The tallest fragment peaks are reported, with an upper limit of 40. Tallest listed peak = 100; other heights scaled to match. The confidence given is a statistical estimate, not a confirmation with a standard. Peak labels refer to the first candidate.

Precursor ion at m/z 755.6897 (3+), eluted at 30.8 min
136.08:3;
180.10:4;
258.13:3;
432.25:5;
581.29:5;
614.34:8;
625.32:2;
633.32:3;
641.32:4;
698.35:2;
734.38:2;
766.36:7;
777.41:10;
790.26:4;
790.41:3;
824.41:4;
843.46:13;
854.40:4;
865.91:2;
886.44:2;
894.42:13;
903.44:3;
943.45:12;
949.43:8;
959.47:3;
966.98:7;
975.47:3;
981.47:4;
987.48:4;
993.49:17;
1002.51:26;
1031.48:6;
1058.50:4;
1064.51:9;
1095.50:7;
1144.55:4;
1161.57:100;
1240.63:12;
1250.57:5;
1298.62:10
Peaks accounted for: 766.36 y6, 894.42 y7 +Q, 993.49 y8 +V, 1064.51 y9 +A, 1161.57 y10 +P, 581.29 y10^2, 1298.62 y11 +H, 981.47 b18^2, 975.47 y8-H2O, 1144.55 y10-NH3, 641.32 y11-NH3^2, 949.43 b9-H2O, 136.08 imm(Y)
Peptide call: QSYGTTSLEHPAVQMISMER (0.90)
Modifications: none | Elemental formula: C95H153N27O33S2 | Theoretical neutral mass: 2264.0566 Da | Mass error: -4.1 ppm | Explained intensity: 54% | Protein: sulfate adenylyltransferase (PPAR00522_LOCUS21808, A0A7S0VKW8) | Location: 163-182 | Measured neutral mass: 2264.047 Da

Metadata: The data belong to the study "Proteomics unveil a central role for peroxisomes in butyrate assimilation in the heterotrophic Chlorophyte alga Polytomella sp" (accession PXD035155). The sample was obtained from Polytomella sp. SAG 198.80. The sample: strain: SAG 198.80; material: cells; medium: HBP medium with butyrate (1 gC/L); time: exponential growth phase. Proteolysis was carried out with trypsin. What were the spectra measured on? Q Exactive HF.